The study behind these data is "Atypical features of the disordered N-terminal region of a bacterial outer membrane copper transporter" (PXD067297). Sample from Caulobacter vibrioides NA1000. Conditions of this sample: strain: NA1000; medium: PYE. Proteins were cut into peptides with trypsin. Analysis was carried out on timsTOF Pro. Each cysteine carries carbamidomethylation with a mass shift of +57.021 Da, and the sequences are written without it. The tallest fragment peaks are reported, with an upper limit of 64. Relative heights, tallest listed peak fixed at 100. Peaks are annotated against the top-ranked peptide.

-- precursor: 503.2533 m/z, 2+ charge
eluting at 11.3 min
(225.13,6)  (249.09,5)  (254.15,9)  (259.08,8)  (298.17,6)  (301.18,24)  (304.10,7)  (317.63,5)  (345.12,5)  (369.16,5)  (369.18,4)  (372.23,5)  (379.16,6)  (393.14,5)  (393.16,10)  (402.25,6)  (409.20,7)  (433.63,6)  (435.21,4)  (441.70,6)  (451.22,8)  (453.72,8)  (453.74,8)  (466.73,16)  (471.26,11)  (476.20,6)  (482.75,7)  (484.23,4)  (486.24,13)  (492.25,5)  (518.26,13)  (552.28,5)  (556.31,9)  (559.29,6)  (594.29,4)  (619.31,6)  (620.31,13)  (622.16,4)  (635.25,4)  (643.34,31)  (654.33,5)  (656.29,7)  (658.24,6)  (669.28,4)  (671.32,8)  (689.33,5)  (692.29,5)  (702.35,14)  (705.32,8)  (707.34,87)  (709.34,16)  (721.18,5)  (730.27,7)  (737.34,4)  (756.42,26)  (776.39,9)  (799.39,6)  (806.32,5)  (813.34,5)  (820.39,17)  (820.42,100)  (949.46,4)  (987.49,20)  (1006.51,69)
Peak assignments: y(3) +PGK = 301.18, y(4) +A = 372.23, y(6) +TM[Oxidation] = 620.31, y(7) +S = 707.34, y(8) +L = 820.42, b(7) = 705.32, y(6)-64 = 556.31, y(7)-64 = 643.34, y(7)-18 = 689.33, y(8)-64 = 756.42, b(4)-17 = 369.18
Possible peptides: {"GQLSTM[Oxidation]APGK": "99%"}
Modified residues: oxidation on M6
Formula: C41H72N12O15S
Precursor error: -4.0 ppm
Cleavages seen: 5 of 9
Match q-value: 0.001
Protein match: Methyl-accepting chemotaxis protein (CCNA_00543, A0A0H3C4X3)
Protein positions: 129-138
Organism: Caulobacter vibrioides
Neutral mass: 1004.492 Da
Order taken from the database: G1-Q2, T5-M6, P8-K10